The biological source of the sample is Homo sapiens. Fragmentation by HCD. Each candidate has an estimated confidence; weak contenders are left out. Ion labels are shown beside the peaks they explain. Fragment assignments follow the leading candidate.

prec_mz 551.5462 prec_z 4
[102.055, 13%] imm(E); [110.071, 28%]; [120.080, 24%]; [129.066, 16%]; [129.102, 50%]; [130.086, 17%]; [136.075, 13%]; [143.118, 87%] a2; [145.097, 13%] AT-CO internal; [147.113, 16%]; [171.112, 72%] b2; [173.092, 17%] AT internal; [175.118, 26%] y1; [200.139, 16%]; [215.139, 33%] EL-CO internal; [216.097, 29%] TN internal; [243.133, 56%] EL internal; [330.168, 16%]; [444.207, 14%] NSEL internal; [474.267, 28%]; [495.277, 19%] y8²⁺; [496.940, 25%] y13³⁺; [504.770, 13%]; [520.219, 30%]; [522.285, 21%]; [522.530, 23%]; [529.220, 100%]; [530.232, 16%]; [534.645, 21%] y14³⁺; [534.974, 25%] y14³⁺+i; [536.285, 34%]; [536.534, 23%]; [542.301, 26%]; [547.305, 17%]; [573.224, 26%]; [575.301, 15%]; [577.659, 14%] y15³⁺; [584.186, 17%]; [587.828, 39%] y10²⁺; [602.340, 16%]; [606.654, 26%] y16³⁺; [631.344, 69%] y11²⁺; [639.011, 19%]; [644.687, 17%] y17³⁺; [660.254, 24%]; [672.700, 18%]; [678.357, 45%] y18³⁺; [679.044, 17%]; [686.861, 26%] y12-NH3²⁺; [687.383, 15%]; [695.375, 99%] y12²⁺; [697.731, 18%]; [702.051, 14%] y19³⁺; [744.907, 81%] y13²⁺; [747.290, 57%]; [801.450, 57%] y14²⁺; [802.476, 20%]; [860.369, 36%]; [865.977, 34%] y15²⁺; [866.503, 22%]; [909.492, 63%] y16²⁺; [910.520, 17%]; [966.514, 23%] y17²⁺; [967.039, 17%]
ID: VATNSELVQSGKSEISELRR (99%)
Formula: C91H159N29O34
Calculated monoisotopic mass: 2202.1604 Da
Matched intensity: 55%
Bond coverage: 12 of 19
Precursor neutral mass: 2202.156 Da
Residues whose order the peaks leave open: G11-K12, S13-R19